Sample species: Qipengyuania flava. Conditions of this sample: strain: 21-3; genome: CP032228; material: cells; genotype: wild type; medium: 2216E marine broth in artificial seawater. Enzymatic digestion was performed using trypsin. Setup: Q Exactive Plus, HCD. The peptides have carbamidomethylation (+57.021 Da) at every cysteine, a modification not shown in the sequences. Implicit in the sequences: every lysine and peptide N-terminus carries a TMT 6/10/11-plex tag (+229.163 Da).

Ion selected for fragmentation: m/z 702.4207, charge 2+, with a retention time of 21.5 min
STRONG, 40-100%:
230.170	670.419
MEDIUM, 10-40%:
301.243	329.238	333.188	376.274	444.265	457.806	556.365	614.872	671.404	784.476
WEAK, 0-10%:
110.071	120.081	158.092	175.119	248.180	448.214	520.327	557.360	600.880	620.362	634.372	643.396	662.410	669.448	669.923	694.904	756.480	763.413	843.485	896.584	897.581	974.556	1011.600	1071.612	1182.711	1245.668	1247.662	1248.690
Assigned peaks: 376.274 = y1, 620.362 = y3, 329.238 = b1, 444.265 = b2, 784.476 = b5, 556.365 = y3-CH4SO, 669.448 = y4-CH4SO, 1011.600 = y7-CH4SO, 301.243 = a1, 756.480 = a5, 670.419 = parent-CH4SO^2, 230.170 = intact tag
Putative peptide: VDLNLPM(+15.99)K
Match confidence: 99%
Calculated monoisotopic mass: 1402.8260 Da; Precursor mass error: +0.6 ppm; Bond coverage: 4 of 7; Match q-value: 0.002; Taxon: Qipengyuania flava; Observed mass: 1402.827 Da; Residues whose order the peaks leave open: L3-L5, P6-M7